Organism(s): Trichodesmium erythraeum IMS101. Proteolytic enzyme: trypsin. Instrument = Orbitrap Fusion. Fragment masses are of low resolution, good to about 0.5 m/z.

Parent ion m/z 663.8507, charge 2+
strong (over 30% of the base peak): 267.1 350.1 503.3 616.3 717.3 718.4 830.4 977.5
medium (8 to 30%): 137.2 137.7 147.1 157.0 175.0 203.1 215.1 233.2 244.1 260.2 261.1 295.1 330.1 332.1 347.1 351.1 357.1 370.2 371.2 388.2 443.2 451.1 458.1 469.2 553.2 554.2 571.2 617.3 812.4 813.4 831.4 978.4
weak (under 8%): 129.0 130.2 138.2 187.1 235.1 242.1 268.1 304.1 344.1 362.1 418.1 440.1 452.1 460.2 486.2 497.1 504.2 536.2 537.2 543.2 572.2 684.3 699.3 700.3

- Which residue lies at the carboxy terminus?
  K = lysine.

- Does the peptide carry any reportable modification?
  Modifications to report: none.

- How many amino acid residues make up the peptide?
  A total of 11 residues.

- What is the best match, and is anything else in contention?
  1. SDFFLTLDQLK (99%)

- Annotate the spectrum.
  129.0 → y1-H2O
147.1 → y1
175.0 → a2
203.1 → b2
242.1 → y2-H2O
260.2 → y2
332.1 → b3-H2O
350.1 → b3
351.1 → b3 isotope
370.2 → y3-H2O
371.2 → y3-NH3
388.2 → y3
469.2 → a4
486.2 → y4-NH3
497.1 → b4
503.3 → y4
504.2 → y4 isotope
616.3 → y5
617.3 → y5 isotope
699.3 → y6-H2O
700.3 → y6-NH3
717.3 → y6
718.4 → y6 isotope
812.4 → y7-H2O
830.4 → y7
831.4 → y7 isotope
977.5 → y8
978.4 → y8 isotope

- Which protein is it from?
  Peptidase-like (Tery_1974, Q113U9), residues 800 to 810; the same sequence is also encoded elsewhere (other genes: 1).

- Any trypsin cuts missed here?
  No.

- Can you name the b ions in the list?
  b2, b3 and b4.

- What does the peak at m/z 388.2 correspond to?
  m/z 388.2 is assigned as y3, that is, the last 3 residues (QLK), charge 1+.